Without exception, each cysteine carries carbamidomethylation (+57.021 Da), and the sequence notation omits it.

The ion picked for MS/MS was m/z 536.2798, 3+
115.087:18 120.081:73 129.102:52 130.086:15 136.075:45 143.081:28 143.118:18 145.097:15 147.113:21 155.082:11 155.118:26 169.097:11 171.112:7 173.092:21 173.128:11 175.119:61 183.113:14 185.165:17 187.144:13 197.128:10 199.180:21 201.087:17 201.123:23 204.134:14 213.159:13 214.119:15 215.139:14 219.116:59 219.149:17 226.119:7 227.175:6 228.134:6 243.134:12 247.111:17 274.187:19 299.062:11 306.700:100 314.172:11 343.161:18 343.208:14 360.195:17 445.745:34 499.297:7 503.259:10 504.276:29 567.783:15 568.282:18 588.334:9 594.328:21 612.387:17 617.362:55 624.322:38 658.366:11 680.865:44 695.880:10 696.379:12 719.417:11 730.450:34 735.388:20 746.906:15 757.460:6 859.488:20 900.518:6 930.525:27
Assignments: -
Sequence: no confident match
Measured neutral mass: 1605.818 Da

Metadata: The sample was digested using trypsin. The peptides were measured on Q Exactive.